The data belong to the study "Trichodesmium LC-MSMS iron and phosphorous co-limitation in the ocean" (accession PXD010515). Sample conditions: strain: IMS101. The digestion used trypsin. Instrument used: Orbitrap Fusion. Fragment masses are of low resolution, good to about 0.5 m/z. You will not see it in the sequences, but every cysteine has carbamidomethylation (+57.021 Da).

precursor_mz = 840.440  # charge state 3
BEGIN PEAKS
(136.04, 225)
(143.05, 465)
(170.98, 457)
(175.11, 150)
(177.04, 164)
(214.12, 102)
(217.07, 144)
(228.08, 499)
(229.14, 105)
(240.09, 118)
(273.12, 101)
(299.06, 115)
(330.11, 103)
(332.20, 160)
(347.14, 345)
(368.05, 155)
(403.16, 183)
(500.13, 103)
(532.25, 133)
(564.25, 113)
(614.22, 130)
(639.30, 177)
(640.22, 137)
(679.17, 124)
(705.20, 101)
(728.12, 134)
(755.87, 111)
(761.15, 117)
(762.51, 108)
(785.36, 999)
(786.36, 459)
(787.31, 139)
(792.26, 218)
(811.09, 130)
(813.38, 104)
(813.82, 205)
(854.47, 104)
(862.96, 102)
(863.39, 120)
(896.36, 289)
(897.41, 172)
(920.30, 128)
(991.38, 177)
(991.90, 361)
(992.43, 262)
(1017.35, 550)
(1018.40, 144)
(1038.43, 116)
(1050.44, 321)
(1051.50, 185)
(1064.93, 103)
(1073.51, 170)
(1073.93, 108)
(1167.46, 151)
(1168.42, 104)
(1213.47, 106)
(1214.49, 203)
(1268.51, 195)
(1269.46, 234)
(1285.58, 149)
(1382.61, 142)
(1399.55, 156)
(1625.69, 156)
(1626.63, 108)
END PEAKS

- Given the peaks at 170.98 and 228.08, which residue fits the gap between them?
  Spacing 57.10 -> glycine (G), residue mass 57.02.

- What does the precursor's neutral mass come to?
  2518.298 Da, the result of (m/z minus 1.00728) times 3.

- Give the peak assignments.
  332.20 = y3 +GKK; 403.16 = y4 +A; 532.25 = y5 +E; 785.36 = y8 +PGV; 1050.44 = y10 +HQ; 1213.47 = y11 +Y; 1625.69 = y15; 813.82 = y15^2; 863.39 = y16^2 +V; 991.90 = y19^2 +GSL; 1073.51 = y20^2 +Y; 170.98 = b2 +AV; 228.08 = b3 +G; 614.22 = y6-NH3; 896.36 = y9-NH3; 143.05 = a2; 347.14 = a4; 136.04 = immonium Y; 786.36 = y8 13C; 897.41 = y9-NH3 13C; 1051.50 = y10 13C; 1626.63 = y15 13C

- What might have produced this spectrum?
  AVGFYGSLVNINAYHQPGVEAGKK (0.99)

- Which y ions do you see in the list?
  y3, y4, y5, y8, y10, y11, y15, y16, y19 and y20.

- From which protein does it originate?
  Glucose-6-phosphate isomerase (pgi, Q10XI2), residues 433 to 456.

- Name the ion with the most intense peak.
  m/z 785.36 corresponds to y8, i.e. the last 8 residues (PGVEAGKK), charge 1+.